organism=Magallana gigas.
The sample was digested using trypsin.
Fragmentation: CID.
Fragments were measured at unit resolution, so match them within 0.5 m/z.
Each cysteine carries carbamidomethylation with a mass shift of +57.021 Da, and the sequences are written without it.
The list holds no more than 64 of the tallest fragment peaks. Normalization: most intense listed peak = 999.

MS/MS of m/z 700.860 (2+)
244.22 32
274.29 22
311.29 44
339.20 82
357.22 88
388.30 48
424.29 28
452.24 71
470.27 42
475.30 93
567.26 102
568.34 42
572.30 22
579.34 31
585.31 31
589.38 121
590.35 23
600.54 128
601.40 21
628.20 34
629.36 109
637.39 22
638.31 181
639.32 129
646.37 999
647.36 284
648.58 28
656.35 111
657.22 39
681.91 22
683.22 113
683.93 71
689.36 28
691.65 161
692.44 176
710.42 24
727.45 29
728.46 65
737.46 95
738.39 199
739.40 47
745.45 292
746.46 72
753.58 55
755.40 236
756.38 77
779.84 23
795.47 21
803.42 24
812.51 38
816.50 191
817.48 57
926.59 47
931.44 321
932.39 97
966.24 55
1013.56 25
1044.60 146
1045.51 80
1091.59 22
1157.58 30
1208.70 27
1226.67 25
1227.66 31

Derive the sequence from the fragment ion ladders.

Precursor record: m/z 700.860 | charge 2+ | neutral mass 1399.705 Da.

y ions read from the C-terminal end; the starting point is water plus a proton (19.018):
y2 274.29: +255.27 = a gap that could be R + V
y3 388.30: +114.01 = N
y4 475.30: +87.00 = S
y5 589.38: +114.08 = N
y6 646.37: +56.99 = G
y7 745.45: +99.08 = V
y8 816.50: +71.05 = A
y9 931.44: +114.94 = D
y10 1044.60: +113.16 = L/I
y11 1157.58: +112.98 = L/I
Remainder from the last y ion to MH+: 243.13 = a gap that could be D + K/Q, or E + N, or G + W, or R + S

The b-ion series, read from the N-terminus, with a start of 1.007 (one proton):
b2 244.22: +243.21 = a gap that could be D + K/Q, or E + N, or G + W, or R + S
b3 357.22: +113.00 = L/I
b4 470.27: +113.05 = L/I
b5 585.31: +115.04 = D
b6 656.35: +71.04 = A
b7 755.40: +99.05 = V
b8 812.51: +57.11 = G
b9 926.59: +114.08 = N
b10 1013.56: +86.97 = S
b12 1226.67: +213.11 = a gap that could be G + R, or N + V
The gap from the last b ion to the whole peptide (MH+, less water) is 156.03, which corresponds to R

Between the cleavages of b 1226.67 and y 274.29, by the precursor mass: 99.24 = V

These singly charged ions give only part of the sequence: {243.21}LLDAVGNSNVR. L is written for L/I.

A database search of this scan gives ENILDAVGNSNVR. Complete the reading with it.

The gap of 243.21 is EN, calculated 243.086.
The whole peptide comes to 1399.706 Da, against 1399.705 measured.

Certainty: 0.99
Peak annotations:
244.22,b2
274.29,y2
339.20,b3-H2O
357.22,b3
388.30,y3
452.24,b4-H2O
470.27,b4
475.30,y4
567.26,b5-H2O
572.30,y5-NH3
579.34,y11²⁺
585.31,b5
589.38,y5
590.35,y5+i
629.36,y6-NH3
638.31,b6-H2O
646.37,y6
647.36,y6+i
656.35,b6
657.22,b6+i
691.65,precursor-H2O²⁺
728.46,y7-NH3
737.46,b7-H2O
738.39,b7-NH3
739.40,b7-NH3+i
745.45,y7
746.46,y7+i
755.40,b7
756.38,b7+i
795.47,b8-NH3
812.51,b8
816.50,y8
817.48,y8+i
926.59,b9
931.44,y9
932.39,y9+i
1013.56,b10
1044.60,y10
1045.51,y10+i
1157.58,y11
1208.70,b12-H2O
1226.67,b12